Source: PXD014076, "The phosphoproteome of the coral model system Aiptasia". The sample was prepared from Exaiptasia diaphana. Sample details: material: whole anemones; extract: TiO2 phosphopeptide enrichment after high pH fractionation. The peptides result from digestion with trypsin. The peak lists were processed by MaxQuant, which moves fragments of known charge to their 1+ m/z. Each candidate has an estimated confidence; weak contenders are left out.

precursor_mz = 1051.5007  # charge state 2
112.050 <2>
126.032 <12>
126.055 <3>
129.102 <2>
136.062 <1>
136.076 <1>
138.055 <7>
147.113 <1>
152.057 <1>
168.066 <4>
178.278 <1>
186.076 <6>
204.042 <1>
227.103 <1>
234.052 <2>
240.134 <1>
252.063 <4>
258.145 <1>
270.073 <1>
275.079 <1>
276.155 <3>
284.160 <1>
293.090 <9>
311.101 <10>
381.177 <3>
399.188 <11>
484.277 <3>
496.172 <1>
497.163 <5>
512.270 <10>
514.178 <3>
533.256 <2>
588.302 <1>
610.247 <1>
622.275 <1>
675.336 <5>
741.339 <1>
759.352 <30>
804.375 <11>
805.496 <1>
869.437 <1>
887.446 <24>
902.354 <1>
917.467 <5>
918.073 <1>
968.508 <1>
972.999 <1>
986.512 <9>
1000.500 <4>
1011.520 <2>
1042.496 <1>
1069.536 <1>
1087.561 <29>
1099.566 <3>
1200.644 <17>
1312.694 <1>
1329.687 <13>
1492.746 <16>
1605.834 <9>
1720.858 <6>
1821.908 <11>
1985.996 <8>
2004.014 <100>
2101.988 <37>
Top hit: S(ph)ITDLYEITVKPEQEEK [0.98]
PTMs: phosphorylation on S1
Formula: C89H145N20O36P
Calculated mass: 2100.9868 Da
Precursor mass error: +0.0 ppm
Share of listed intensity explained: 57%
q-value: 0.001
Protein's organism: Exaiptasia diaphana
Measured neutral mass: 2100.987 Da
Stretches of unproven order: S1-I2, P12-E13, Q14-E15
Fragment assignments:
- 2101.988: prec
- 759.352: y6
- 1087.561: y9
- 887.446: y7
- 1200.644: y10
- 1492.746: y12
- 1329.687: y11
- 804.375: b7-H3PO4
- 1821.908: y15
- 399.188: b4-H3PO4
- 512.270: b5-H3PO4
- 1605.834: y13
- 986.512: y8
- 1720.858: y14
- 675.336: b6-H3PO4
- 497.163: b4
- 917.467: b8-H3PO4
- 276.155: y2
- 129.102: y1-H2O
- 533.256: y4
- 610.247: b5
- 136.076: Y immonium
- 741.339: y6-H2O
- 147.113: y1
- 968.508: y8-H2O
- 258.145: y2-H2O
- 227.103: int PE
- 902.354: b7
- 284.160: b3-H3PO4
- 1042.496: prec-H2O(2+)
- 869.437: y7-H2O